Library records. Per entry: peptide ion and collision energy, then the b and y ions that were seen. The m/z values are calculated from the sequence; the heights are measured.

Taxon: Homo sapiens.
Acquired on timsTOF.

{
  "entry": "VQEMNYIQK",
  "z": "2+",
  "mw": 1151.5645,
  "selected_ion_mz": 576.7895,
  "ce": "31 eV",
  "mass_to_charge": [925.445, 665.362, 796.402, 275.171, 388.255, 357.177, 765.324, 551.319, 602.260, 878.408, 228.134, 1053.503, 1006.466],
  "intensity": [999, 420, 245, 211, 161, 125, 108, 103, 96, 96, 75, 63, 50],
  "annotation": ["y7", "y5", "y6", "y2", "y3", "b3", "b6", "y4", "b5", "b7", "b2", "y8", "b8"]
}

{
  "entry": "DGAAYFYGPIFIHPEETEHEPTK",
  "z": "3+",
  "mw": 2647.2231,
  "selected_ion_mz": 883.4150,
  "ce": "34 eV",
  "mass_to_charge": [1086.026, 625.262, 315.130, 1167.557, 1012.492, 726.851, 788.325, 723.847, 244.093, 598.775, 1055.483, 930.960, 667.305, 1203.076, 478.193, 421.206, 345.213, 845.346, 904.420, 902.449, 1099.490, 841.405, 1238.595, 1333.602, 970.448, 1196.543, 1593.754, 611.315],
  "intensity": [999, 848, 824, 772, 597, 538, 518, 482, 466, 434, 422, 418, 406, 406, 402, 366, 362, 362, 358, 279, 267, 255, 187, 175, 163, 163, 155, 151],
  "annotation": ["y18^2", "b6", "b4", "y19^2", "y17^2", "b13^2", "b7", "y12^2", "b3", "y10^2", "b10", "y16^2", "y11^2", "y20^2", "b5", "y7^2", "y3", "b8", "b16^2", "y15^2", "y9", "y7", "y21^2", "y11", "y8", "y10", "y13", "y5"]
}

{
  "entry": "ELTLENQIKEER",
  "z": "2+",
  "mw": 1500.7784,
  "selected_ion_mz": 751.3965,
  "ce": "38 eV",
  "mass_to_charge": [916.485, 1259.659, 433.204, 586.308, 674.383, 561.299, 1158.611, 802.442, 700.351, 304.162, 1045.527],
  "intensity": [999, 736, 699, 690, 627, 599, 572, 509, 472, 400, 300],
  "annotation": ["y7", "y10", "y3", "b5", "y5", "y4", "y9", "y6", "b6", "y2", "y8"]
}

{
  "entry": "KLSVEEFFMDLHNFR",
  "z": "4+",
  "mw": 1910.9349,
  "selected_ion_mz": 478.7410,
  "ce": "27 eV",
  "mass_to_charge": [466.724, 540.258, 401.204, 573.289, 436.230, 613.792, 557.329, 613.792, 742.835, 343.690, 932.441, 322.187, 428.287, 329.218, 795.885, 686.372, 801.400, 869.419, 833.440, 686.373, 1079.509],
  "intensity": [999, 810, 755, 600, 467, 442, 403, 394, 390, 382, 360, 343, 326, 317, 279, 244, 223, 223, 180, 176, 150],
  "annotation": ["y7^2", "y8^2", "y6^2", "y4", "y3", "b10^2", "b5", "y9^2", "y11^2", "y5^2", "y7", "y2", "b4", "b3", "b13^2", "b6", "y6", "b14^2", "b7", "y5", "y8"]
}

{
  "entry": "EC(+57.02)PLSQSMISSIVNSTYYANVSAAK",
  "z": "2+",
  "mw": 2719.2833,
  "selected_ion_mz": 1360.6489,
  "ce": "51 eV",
  "mass_to_charge": [715.308, 475.287, 823.431, 290.081, 933.380, 1333.613, 376.219, 589.330, 802.340, 1046.464, 500.217, 1133.497, 660.367, 986.494, 1387.685, 587.249, 1288.617, 1674.833, 1432.681],
  "intensity": [999, 954, 855, 783, 693, 684, 675, 612, 549, 531, 486, 486, 468, 369, 351, 342, 315, 279, 234],
  "annotation": ["b6", "y5", "y8", "b2", "b8", "b12", "y4", "y6", "b7", "b9", "b4", "b10", "y7", "y9", "y13", "b5", "y12", "y16", "b13"]
}

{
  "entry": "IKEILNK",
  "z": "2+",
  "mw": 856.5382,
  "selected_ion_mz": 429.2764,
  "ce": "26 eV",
  "mass_to_charge": [744.461, 616.366, 487.324, 261.156, 374.240, 371.229, 484.313, 597.397, 711.440],
  "intensity": [999, 511, 422, 330, 254, 241, 163, 149, 117],
  "annotation": ["y6", "y5", "y4", "y2", "y3", "b3", "b4", "b5", "b6"]
}

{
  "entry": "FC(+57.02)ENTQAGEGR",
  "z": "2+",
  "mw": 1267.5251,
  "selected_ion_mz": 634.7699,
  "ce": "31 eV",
  "mass_to_charge": [961.433, 617.300, 718.348, 489.242, 832.391, 437.149, 418.204, 851.335, 308.106, 780.298, 1121.464, 361.183, 232.140, 1094.421, 551.192, 652.240],
  "intensity": [999, 538, 446, 420, 384, 375, 367, 352, 250, 153, 150, 122, 115, 66, 57, 47],
  "annotation": ["y9", "y6", "y7", "y5", "y8", "b3", "y4", "b7", "b2", "b6", "y10", "y3", "y2", "b10", "b4", "b5"]
}

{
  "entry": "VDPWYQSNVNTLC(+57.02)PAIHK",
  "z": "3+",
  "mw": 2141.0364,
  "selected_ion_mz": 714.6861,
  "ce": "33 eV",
  "mass_to_charge": [677.351, 283.176, 565.346, 838.460, 1053.551, 1021.991, 822.912, 468.293, 498.235, 964.478, 633.835, 215.103, 789.357, 915.951, 725.376, 470.258, 990.432, 527.279, 661.298, 397.256, 876.389, 741.380, 1266.662, 939.508, 1481.753],
  "intensity": [999, 980, 894, 794, 757, 720, 677, 565, 552, 546, 502, 490, 484, 472, 428, 403, 397, 372, 360, 335, 335, 323, 323, 310, 192],
  "annotation": ["y12^2", "y5^2", "y5", "y7", "y9", "y17^2", "y14^2", "y4", "b4", "y16^2", "y11^2", "b2", "b6", "y15^2", "y6", "y8^2", "b8", "y9^2", "b5", "y3", "b7", "y13^2", "y11", "y8", "y13"]
}

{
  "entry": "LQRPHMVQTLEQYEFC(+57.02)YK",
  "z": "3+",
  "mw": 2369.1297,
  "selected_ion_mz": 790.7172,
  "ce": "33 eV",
  "mass_to_charge": [546.293, 431.739, 667.356, 690.811, 812.917, 950.972, 763.403, 909.381, 495.769, 617.275, 731.385, 602.835, 1166.482, 990.530, 746.318, 398.251, 1037.440, 1112.519, 877.438, 470.207, 632.363, 310.176, 1279.566, 1091.578, 862.472],
  "intensity": [999, 858, 638, 638, 632, 576, 536, 502, 491, 463, 384, 367, 367, 344, 339, 333, 282, 282, 271, 260, 254, 209, 203, 186, 164],
  "annotation": ["b9^2", "b7^2", "b11^2", "y10^2", "b13^2", "b15^2", "b6", "y6", "b8^2", "y4", "b12^2", "b10^2", "y8", "b8", "y5", "b3", "y7", "b17^2", "b14^2", "y3", "b5", "y2", "y9", "b9", "b7"]
}

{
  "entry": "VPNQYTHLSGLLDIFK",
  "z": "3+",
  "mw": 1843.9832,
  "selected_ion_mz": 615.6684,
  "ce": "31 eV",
  "mass_to_charge": [407.265, 635.376, 767.917, 748.460, 420.704, 719.870, 824.938, 805.482, 953.484, 522.292, 776.412, 873.465, 294.181, 840.400, 602.293, 703.888, 1243.704, 571.832, 892.514, 1005.598],
  "intensity": [999, 999, 973, 854, 787, 642, 642, 609, 602, 569, 569, 569, 549, 549, 490, 457, 443, 417, 397, 357],
  "annotation": ["y3", "y5", "y13^2", "y6", "b7^2", "b13^2", "y14^2", "y7", "b8", "y4", "b14^2", "y15^2", "y2", "b7", "b5", "y12^2", "y11", "y10^2", "y8", "y9"]
}

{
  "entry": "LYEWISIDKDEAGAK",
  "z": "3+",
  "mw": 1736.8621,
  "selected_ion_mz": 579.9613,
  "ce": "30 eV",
  "mass_to_charge": [718.373, 406.197, 812.896, 573.804, 731.365, 517.262, 590.278, 666.843, 592.277, 946.484, 732.356, 792.393, 833.400, 1332.679, 277.155, 1033.516, 705.361, 1146.600],
  "intensity": [999, 862, 862, 742, 622, 548, 485, 480, 417, 400, 342, 297, 297, 263, 240, 240, 205, 177],
  "annotation": ["y7", "b3", "y14^2", "y11^2", "y13^2", "y10^2", "y6", "y12^2", "b4", "y9", "b12^2", "b6", "y8", "y12", "b2", "y10", "b5", "y11"]
}